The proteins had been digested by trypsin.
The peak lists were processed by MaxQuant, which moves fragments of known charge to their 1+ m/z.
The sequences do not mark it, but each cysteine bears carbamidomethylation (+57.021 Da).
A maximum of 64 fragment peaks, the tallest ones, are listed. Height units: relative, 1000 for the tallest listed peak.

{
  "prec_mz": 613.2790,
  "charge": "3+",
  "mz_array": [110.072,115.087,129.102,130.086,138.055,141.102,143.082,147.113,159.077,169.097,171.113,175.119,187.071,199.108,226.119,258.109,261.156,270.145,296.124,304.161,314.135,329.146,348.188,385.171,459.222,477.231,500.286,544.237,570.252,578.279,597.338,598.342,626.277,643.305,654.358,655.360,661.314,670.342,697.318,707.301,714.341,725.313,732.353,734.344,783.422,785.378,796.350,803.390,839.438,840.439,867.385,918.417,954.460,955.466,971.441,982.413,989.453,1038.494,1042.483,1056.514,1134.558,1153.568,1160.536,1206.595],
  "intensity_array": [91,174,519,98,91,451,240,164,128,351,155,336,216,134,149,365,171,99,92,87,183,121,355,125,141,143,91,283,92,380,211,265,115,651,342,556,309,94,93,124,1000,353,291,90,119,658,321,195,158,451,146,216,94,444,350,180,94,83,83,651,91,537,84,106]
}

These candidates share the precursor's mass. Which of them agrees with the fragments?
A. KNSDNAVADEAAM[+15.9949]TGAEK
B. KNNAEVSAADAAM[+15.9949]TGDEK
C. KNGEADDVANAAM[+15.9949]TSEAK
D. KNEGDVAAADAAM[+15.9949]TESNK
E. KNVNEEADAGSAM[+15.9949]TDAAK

Candidate D: KNEGDVAAADAAM[+15.9949]TESNK. Matched b and y ions per candidate: 2 for A, 1 for B, 1 for C, 15 for D and 5 for E.

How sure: very high
Fragment annotation: 129.102 y1-H2O, 130.086 y1-NH3, 147.113 y1, 226.119 b2-NH3, 258.109 int AAD, 261.156 y2, 329.146 int AAAD, 348.188 y3, 459.222 y4-H2O, 477.231 y4, 544.237 b5, 578.279 y5, 626.277 b6-NH3, 643.305 b6, 661.314 y6-CH4SO, 697.318 b7-NH3, 707.301 y6-H2O, 714.341 b7, 725.313 y6, 732.353 y7-CH4SO, 785.378 b8, 796.350 y7, 803.390 y8-CH4SO, 867.385 y8, 918.417 y9-CH4SO, 971.441 b10, 982.413 y9, 989.453 y10-CH4SO, 1042.483 b11